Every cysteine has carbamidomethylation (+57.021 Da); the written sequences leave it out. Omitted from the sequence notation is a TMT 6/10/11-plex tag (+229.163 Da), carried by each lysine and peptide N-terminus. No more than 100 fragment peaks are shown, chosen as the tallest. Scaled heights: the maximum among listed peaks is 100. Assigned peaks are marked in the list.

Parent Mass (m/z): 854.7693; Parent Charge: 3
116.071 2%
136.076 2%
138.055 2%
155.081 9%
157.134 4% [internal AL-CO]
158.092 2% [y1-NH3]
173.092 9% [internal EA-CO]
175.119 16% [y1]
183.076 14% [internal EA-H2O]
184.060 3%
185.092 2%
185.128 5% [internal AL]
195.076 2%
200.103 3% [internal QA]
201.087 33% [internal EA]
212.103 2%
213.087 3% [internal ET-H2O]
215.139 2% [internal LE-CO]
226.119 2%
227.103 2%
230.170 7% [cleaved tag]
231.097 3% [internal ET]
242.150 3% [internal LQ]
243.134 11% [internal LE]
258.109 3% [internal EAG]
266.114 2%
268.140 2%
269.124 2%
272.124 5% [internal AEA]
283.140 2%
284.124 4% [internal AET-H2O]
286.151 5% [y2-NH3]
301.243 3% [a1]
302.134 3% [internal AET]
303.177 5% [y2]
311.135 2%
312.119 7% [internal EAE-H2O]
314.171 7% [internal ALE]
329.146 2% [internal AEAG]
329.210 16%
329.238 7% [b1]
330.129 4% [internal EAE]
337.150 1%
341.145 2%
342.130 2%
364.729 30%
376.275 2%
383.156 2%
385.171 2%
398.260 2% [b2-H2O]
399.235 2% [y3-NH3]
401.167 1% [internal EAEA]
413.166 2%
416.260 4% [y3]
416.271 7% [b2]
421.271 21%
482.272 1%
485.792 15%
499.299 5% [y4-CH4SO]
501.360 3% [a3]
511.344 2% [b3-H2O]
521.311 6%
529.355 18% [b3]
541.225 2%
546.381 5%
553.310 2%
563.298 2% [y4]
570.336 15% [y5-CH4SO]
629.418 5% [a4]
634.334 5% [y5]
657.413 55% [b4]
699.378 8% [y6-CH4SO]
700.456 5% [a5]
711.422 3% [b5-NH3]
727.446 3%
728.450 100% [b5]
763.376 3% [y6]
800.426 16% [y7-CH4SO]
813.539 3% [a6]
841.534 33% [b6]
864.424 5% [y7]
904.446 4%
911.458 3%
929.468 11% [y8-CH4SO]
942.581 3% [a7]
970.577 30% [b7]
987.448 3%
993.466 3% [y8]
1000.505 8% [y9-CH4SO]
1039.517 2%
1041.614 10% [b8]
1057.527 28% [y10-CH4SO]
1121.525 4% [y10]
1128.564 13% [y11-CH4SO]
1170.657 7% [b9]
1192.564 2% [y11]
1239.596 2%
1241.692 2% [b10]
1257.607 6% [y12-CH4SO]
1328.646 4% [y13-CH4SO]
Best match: VSLQALEAEAEAGAETEAM(ox)LQR [secure]
Molecular formula: C104[13C]4H181N28[15N]O40S
Intensity explained: 79%
Order not shown by the fragments: G13-A14

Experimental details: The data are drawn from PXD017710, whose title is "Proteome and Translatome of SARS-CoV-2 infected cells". The sample analysed here came from Homo sapiens. Protein cleavage by trypsin. The measurements used Q Exactive HF as the mass spectrometer and HCD for fragmentation.